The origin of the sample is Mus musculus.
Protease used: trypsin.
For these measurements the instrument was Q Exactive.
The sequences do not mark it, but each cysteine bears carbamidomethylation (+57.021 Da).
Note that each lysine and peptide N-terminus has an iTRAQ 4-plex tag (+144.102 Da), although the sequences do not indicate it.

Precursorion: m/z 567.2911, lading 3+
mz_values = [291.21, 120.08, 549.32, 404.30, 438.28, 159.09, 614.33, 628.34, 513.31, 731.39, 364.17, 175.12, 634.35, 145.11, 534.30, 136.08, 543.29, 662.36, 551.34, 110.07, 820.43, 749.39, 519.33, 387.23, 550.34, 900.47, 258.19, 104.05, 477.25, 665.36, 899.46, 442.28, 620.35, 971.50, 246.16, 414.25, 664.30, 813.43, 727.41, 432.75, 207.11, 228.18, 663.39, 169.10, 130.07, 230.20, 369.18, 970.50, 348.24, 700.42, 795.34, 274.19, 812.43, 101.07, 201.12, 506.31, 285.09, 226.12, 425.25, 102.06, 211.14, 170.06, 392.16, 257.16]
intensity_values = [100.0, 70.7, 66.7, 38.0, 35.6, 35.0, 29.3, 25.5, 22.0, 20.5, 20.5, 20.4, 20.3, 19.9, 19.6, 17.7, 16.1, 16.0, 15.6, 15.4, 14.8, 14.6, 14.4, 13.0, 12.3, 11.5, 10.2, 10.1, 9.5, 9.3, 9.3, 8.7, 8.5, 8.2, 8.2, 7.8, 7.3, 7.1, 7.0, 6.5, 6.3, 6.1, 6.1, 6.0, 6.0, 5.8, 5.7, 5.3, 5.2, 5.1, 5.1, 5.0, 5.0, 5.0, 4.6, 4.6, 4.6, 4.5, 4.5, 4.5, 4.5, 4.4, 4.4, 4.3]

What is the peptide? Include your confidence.
LEFQSMWDDLK
Match confidence: 99%

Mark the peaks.
mz,ion
291.21,y1+
404.30,y2+
519.33,y3+
634.35,y4+
820.43,y5+
258.19,b1+
387.23,b2+
534.30,b3+
662.36,b4+
749.39,b5+
274.19,y1-NH3+
731.39,b5-H2O+
230.20,a1+
506.31,a3+
101.07,immonium Q
102.06,immonium E
104.05,immonium M
120.08,immonium F
159.09,immonium W
145.11,tag ion